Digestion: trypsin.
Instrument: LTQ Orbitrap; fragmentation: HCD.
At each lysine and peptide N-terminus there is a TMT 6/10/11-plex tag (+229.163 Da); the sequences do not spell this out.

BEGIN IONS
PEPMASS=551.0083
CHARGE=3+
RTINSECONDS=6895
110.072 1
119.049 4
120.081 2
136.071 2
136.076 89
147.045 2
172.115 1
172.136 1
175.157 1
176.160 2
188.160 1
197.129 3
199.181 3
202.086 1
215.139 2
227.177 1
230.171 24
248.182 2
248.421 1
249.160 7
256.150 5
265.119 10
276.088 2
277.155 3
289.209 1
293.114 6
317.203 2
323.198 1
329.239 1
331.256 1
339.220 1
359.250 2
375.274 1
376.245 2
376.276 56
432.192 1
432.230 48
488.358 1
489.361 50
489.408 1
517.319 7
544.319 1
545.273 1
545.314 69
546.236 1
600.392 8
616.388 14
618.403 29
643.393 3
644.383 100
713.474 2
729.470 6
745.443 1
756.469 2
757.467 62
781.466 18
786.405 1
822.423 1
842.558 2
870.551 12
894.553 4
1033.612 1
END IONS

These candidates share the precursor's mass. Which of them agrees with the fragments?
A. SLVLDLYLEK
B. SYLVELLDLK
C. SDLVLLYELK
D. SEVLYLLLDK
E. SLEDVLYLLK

C
Matched b and y ion counts: 8 for A, 3 for B, 12 for C, 3 for D and 3 for E.

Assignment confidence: 0.99
Fragment assignments: 376.276 [y1 +K], 489.361 [y2 +L], 618.403 [y3 +E], 781.466 [y4 +Y], 894.553 [y5 +L], 317.203 [b1 +S], 432.230 [b2 +D], 545.314 [b3 +L], 644.383 [b4 +V], 757.467 [b5 +L], 870.551 [b6 +L], 1033.612 [b7 +Y], 359.250 [y1-NH3], 600.392 [y3-H2O], 289.209 [a1], 517.319 [a3], 616.388 [a4], 729.470 [a5], 842.558 [a6], 199.181 [int(LL-CO)], 227.177 [int(LL)], 249.160 [int(LY-CO)], 265.119 [int(YE-CO)], 277.155 [int(LY)], 293.114 [int(YE)], 136.076 [imm(Y)], 230.171 [intact tag]